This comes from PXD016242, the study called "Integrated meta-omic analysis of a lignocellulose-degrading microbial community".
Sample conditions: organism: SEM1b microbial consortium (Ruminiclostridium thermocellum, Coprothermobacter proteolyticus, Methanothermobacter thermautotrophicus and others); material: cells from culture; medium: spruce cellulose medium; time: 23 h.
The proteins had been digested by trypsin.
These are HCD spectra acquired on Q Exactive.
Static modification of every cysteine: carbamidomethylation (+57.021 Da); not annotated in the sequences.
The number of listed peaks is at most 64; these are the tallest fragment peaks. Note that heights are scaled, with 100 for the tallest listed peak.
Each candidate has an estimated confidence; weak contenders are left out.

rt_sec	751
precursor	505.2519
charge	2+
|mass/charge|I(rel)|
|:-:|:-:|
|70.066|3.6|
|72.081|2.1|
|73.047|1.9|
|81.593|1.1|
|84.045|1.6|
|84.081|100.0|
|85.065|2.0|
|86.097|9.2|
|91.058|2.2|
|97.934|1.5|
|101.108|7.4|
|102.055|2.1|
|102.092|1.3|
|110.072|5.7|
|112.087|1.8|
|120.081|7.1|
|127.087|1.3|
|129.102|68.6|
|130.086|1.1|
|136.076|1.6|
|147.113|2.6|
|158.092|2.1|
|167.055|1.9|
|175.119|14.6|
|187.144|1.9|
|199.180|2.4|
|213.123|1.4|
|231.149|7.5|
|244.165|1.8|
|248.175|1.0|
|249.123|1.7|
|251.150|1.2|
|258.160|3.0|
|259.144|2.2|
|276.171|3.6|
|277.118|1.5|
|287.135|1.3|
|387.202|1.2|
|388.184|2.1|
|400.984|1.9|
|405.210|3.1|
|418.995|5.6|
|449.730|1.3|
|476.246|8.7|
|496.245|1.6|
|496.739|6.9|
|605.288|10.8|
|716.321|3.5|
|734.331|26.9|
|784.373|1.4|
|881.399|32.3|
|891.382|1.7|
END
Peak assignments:
* 175.119 = y1
* 476.246 = y4
* 734.331 = y6
* 881.399 = y7
* 276.171 = b2
* 405.210 = b3
* 605.288 = b5
* 158.092 = y1-NH3
* 287.135 = y2-NH3
* 716.321 = y6-H2O
* 258.160 = b2-H2O
* 259.144 = b2-NH3
* 387.202 = b3-H2O
* 388.184 = b3-NH3
* 101.108 = a1
* 248.175 = a2
* 496.245 = p-H2O++
* 496.739 = p-NH3++
* 84.045 = Imm-E-H2O
* 84.081 = Imm-K-NH3
* 102.055 = Imm-E
* 112.087 = Imm-R-NH3
* 120.081 = Imm-F
Assignment: KFEEATER
Assignment confidence: firm
Mass error: +1.6 ppm | Cleavages seen: 6 of 7 | Source protein: Protein translocase subunit SecD (secD, A3DDV9) | Protein's organism: Acetivibrio thermocellus | Residues whose order the peaks leave open: T6-E7